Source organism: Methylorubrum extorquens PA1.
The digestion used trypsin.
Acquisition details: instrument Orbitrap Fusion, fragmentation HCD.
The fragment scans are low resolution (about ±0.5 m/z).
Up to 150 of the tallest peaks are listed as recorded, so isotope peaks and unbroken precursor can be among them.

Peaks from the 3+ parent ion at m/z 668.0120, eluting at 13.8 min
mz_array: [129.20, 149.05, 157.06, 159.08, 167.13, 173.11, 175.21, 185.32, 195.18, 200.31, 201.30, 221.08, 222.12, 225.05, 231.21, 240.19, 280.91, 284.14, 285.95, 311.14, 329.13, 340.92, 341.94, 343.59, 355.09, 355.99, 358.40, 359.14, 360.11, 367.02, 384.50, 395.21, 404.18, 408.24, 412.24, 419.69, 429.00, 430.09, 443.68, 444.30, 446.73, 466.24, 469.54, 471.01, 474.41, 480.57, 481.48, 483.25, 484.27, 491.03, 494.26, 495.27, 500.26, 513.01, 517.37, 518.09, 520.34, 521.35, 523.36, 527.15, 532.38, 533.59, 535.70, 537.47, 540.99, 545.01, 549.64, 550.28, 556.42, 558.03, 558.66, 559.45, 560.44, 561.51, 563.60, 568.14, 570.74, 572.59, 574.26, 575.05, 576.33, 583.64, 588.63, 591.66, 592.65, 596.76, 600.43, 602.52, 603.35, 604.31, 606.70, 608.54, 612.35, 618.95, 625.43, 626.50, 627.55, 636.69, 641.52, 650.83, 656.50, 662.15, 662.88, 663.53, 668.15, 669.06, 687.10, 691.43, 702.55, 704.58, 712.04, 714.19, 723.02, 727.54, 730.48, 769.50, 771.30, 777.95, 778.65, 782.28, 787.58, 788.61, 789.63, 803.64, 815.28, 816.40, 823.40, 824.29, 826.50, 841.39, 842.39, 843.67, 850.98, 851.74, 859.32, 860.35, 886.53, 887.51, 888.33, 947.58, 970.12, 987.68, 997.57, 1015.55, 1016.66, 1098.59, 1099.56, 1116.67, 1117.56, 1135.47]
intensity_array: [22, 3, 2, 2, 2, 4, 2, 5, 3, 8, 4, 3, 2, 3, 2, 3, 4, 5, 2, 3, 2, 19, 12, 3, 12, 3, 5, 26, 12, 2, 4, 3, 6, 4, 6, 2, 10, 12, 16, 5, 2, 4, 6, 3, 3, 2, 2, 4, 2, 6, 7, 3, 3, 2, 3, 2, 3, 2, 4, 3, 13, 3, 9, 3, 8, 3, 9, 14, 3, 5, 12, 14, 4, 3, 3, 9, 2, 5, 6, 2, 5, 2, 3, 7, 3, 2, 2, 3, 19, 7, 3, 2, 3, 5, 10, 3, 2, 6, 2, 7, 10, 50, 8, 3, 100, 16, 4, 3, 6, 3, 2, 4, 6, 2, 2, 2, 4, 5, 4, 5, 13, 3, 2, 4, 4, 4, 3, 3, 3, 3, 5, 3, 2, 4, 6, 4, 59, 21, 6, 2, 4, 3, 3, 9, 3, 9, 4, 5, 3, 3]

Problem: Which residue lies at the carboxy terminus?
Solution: That is arginine (R).

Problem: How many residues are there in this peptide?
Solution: Peptide length = 19 residues.

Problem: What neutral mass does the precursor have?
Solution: 2001.014 Da, i.e. (m/z − 1.00728) × 3.

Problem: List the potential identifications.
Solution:
* ETAKEQTAKEPSVAQSAAR (confidence 99%)

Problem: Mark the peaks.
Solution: 175.21 y1, 231.21 b2, 284.14 b3-H2O, 404.18 y4, 412.24 b4-H2O, 443.68 y9++, 494.26 b9++, 532.38 y5, 572.59 y11++, 591.66 y17+++, 603.35 y6, 604.31 y6 iso1, 650.83 b12++, 662.15 parent-H2O+++, 702.55 y7, 842.39 b8-NH3, 859.32 b8, 860.35 b8 iso1, 886.53 y9 or y17++, 1015.55 y10, 1016.66 y10 iso1, 1098.59 b10-H2O, 1116.67 b10, 1117.56 b10 iso1